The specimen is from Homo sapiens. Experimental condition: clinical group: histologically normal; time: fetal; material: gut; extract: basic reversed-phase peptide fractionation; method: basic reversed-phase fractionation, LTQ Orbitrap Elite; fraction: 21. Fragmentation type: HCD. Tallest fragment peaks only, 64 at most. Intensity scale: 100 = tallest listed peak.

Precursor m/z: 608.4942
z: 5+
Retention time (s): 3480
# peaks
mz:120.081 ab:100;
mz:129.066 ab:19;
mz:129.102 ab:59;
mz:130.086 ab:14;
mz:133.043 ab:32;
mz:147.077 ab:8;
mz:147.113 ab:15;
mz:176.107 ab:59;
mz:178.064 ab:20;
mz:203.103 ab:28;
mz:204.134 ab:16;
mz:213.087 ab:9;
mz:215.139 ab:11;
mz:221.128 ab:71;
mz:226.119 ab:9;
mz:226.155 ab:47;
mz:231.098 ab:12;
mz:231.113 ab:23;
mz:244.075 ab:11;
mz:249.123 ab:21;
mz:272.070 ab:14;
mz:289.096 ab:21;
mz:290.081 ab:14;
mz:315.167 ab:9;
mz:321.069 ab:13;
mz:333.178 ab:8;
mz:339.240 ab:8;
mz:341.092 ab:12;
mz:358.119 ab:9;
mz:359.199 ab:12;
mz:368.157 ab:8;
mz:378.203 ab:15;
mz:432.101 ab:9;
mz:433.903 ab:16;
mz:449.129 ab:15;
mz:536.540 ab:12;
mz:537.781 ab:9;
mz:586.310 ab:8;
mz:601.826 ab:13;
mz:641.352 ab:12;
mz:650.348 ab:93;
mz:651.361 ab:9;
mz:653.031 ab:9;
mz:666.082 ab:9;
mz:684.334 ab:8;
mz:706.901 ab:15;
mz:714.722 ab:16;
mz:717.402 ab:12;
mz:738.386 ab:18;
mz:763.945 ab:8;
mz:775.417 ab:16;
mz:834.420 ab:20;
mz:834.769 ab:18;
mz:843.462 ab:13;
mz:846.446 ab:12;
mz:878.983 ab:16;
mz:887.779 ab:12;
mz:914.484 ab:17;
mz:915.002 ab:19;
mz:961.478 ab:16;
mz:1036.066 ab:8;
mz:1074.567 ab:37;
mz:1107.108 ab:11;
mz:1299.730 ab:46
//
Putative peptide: FTEC[+57.0215]C[+57.0215]QAADKAAC[+57.0215]LLPKLDELRDEGK [99%]
Modified residues: carbamidomethylation on C4, carbamidomethylation on C5 and carbamidomethylation on C13; Theoretical neutral mass: 3037.4307 Da; Error: +1.3 ppm; Protein match: Albumin (ALB, P02768); Species: Homo sapiens; Neutral mass: 3037.435 Da; Order not fixed by the main ion series: F1-T2, C5-Q6, D9-K10, C13-L14, L18-D19, L21-D23
Annotated peaks:
  147.11 y1
  204.13 y2
  333.18 y3
  717.40 y6
  359.20 y6²⁺
  846.45 y7
  537.78 y9²⁺
  601.83 y10²⁺
  650.35 y11²⁺
  433.90 y11³⁺
  706.90 y12²⁺
  843.46 y14²⁺
  878.98 y15²⁺
  586.31 y15³⁺
  914.48 y16²⁺
  1036.07 y18²⁺
  714.72 y19³⁺
  738.39 y20³⁺
  834.42 y22³⁺
  887.78 y23³⁺
  249.12 b2
  129.10 y1-H2O
  130.09 y1-NH3
  315.17 y3-H2O
  641.35 y11-H2O²⁺
  231.11 b2-H2O
  221.13 a2
  203.10 int TE-CO
  213.09 int TE-H2O
  226.16 int PK
  231.10 int TE
  272.07 int EC[+57.0215]-H2O
  289.10 int C[+57.0215]Q
  290.08 int EC[+57.0215]
  321.07 int C[+57.0215]C[+57.0215]
  339.24 int LPK
  449.13 int C[+57.0215]C[+57.0215]Q
  120.08 Imm-F
  133.04 Imm-C(cam)